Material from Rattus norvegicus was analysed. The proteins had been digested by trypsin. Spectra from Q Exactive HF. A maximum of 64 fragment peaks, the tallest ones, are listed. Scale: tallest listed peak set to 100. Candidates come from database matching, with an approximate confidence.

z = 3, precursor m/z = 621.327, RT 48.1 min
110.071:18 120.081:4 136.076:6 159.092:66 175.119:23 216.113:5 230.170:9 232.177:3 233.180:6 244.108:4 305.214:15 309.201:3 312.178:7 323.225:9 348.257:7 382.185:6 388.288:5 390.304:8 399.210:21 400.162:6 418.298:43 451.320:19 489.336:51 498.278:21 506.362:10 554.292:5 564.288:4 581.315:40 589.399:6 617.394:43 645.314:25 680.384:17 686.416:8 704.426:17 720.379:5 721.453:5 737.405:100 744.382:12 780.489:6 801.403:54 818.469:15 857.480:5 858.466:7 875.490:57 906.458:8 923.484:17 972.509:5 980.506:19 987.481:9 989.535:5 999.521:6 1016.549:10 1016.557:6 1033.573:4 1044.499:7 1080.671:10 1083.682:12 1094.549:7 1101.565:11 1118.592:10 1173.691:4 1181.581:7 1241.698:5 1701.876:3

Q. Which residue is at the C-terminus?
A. R (arginine).

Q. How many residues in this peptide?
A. 14 residues long.

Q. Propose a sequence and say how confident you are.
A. [TMTpro]-LAQSNGWGVM[Oxidation]VSHR
Probability correct: 99%

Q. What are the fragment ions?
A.
110.071,imm. H
159.092,imm. W
175.119,y1
216.113,internal GW-CO
244.108,internal GW
305.214,cleaved tag
312.178,y2
382.185,y3-NH3
390.304,a1
399.210,y3
418.298,b1
489.336,b2
498.278,y4
581.315,y5-CH4SO
589.399,a3
617.394,b3
645.314,y5
680.384,y6-CH4SO
686.416,b4-H2O
704.426,b4
737.405,y7-CH4SO
744.382,y6
801.403,y7
818.469,b5
857.480,b6-H2O
858.466,b6-NH3
875.490,b6
923.484,y8-CH4SO
980.506,y9-CH4SO
987.481,y8
1044.499,y9
1094.549,y10-CH4SO
1101.565,b8-NH3
1118.592,b8
1181.581,y11-CH4SO

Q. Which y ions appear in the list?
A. y1, y2, y3, y4, y5, y6, y7, y8 and y9.